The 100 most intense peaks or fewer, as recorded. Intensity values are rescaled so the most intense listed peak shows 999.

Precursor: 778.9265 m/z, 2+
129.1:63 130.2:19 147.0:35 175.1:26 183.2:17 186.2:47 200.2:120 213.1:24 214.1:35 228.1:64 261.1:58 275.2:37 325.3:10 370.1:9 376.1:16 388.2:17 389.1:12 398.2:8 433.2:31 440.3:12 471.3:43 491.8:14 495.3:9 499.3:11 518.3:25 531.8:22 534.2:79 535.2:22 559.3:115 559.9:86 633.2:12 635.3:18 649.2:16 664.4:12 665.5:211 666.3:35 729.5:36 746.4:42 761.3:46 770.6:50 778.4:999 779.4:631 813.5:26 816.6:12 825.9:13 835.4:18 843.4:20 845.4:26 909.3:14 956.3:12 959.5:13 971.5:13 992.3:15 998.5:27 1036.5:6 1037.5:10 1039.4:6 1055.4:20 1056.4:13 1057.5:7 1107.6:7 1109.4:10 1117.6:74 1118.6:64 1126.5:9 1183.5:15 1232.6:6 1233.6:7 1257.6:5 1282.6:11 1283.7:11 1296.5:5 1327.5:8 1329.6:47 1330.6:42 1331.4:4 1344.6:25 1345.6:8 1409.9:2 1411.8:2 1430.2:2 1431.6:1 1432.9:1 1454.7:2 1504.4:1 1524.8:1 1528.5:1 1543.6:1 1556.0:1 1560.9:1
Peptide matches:
#1 NLPDPGKAQDFVKK (99%)
PTMs: none | Cleavages seen: 8 of 13 | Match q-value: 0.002 | Measured neutral mass: 1555.838 Da | Order not fixed by the main ion series: N1-L2, P5-K7, A8-D10
Matched peaks:
129.1  y(1)-H2O+
147.0  y(1)+
200.2  a(2)+
228.1  b(2)+
275.2  y(2)+
325.3  b(3)+
440.3  b(4)+
559.3  y(10)++
665.5  y(12)++
746.4  y(6)-H2O+
835.4  y(7)+
1036.5  b(10)+
1117.6  y(10)+
1118.6  y(10)+ iso1
1183.5  b(11)+
1232.6  y(11)+
1282.6  b(12)+
1283.7  b(12)+ iso1
1329.6  y(12)+
1330.6  y(12)+ iso1

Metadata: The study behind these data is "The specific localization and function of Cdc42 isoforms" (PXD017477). The sample was taken from Homo sapiens. The study asks whether the two splice isoforms of CDC42, the ubiquitous (CDC42u) and the brain isoform (CDC42b), bind different partners. GFP-tagged constitutively active forms of each isoform, and a GFP-only control, were expressed in HEK cells and pulled down with GFP-Trap beads. Co-precipitated proteins were identified by LC-MS/MS with 4 replicates per condition. The sample: strain: HEK; material: cell lysate; extract: GFP-Trap immunoprecipitation, on-bead trypsin/LysC digest; time: 2 days after transfection. enzyme=trypsin. The mass spectrometer used was Orbitrap Fusion, with HCD as the fragmentation method. Fragments were measured at unit resolution, so match them within 0.5 m/z.